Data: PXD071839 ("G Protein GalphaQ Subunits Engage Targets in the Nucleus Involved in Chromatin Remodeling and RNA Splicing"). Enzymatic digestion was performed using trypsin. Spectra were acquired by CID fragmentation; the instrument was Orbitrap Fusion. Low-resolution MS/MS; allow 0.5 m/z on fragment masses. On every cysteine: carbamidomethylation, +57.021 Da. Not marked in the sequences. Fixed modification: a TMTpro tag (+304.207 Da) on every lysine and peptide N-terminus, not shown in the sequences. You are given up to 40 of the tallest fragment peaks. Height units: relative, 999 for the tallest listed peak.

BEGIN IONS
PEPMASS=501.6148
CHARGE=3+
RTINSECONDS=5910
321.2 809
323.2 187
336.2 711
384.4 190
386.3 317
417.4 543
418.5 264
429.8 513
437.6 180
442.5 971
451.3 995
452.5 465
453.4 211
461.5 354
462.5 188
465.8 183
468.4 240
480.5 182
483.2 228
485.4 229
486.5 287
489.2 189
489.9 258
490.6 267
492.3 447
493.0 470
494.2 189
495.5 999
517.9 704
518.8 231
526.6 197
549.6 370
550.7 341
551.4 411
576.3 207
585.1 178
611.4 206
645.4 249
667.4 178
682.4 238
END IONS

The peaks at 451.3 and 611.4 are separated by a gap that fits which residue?
Gap of 160.1 observed, consistent with residue mass 160.0 for cysteine (C) with carbamidomethylation.

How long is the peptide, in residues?
7 amino acid residues.

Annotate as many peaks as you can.
451.3 (y1), 611.4 (y2), 429.8 (y4^2), 486.5 (y5^2), 645.4 (b3), 517.9 (b6-H2O^2)

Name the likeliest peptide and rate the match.
* NLLSCCK: 0.95

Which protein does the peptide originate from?
NF-X1-type zinc finger protein NFXL1 (NFXL1, Q6ZNB6), residues 760 to 766; number of other genes with the same peptide: 1.

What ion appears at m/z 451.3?
m/z: 451.3 | Ion: y1 | Description: the last residue (K), charge 1+

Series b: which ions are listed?
b3.

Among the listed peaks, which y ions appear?
y1, y2, y4 and y5.